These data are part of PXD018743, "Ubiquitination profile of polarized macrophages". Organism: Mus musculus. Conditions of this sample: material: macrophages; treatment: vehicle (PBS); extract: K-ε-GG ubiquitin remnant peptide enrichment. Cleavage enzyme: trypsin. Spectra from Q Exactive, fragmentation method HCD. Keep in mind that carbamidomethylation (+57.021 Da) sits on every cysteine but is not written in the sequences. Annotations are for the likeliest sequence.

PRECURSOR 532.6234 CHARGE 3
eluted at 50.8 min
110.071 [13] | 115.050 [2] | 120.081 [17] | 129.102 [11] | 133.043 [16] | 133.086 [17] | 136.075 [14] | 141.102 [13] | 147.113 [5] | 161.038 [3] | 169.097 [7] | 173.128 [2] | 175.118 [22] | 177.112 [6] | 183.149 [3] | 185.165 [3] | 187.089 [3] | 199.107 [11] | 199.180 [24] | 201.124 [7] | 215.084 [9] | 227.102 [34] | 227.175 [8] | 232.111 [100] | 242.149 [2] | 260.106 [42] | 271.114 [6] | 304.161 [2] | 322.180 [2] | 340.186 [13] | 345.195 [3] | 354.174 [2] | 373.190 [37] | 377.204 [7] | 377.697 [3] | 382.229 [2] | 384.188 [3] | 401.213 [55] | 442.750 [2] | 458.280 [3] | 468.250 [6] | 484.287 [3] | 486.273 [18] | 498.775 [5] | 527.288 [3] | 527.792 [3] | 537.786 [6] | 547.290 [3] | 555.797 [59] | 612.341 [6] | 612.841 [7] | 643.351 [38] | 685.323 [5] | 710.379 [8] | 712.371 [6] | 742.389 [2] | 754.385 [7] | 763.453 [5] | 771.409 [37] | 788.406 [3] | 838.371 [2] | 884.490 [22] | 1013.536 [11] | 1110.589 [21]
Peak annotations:
ion	m/z
y(1) +R	175.118
y(2) +E	304.161
y(3) +P	401.213
y(4) +K[GG]	643.351
y(4)++	322.180
y(5) +Q	771.409
y(6) +I	884.490
y(6)++	442.750
y(7) +E	1013.536
y(8) +P	1110.589
y(8)++	555.797
y(9)++ +L	612.341
b(2) +CV	260.106
b(3) +I	373.190
b(4) +L	486.273
b(6) +PE	712.371
y(3)-NH3	384.188
y(5)-NH3	754.385
y(5)-H2O++	377.204
y(5)-NH3++	377.697
a(1)	133.043
a(2)	232.111
a(3)	345.195
a(4)	458.280
int. PE-CO	199.107
int. IL-CO	199.180
int. PE	227.102
int. IL	227.175
int. IQ	242.149
int. LPE	340.186
int. IQK[GG]	484.287
int. PEIQK[GG]	710.379
y(9)++ 13C	612.841
Top candidate: CVILPEIQK[GG]PER
Confidence: 99%
Mods: a diglycine remnant of ubiquitin on K9
Chemical formula: C69H118N20O21S
Error: -1.1 ppm
Bonds covered: 10 of 11
From protein: Protein transport protein Sec61 subunit alpha isoform 1 (Sec61a1, P61620)
Position in protein: 13-24
Measured neutral mass: 1594.848 Da
Specificity: one end was not made by the enzyme
Order taken from the database: C1-V2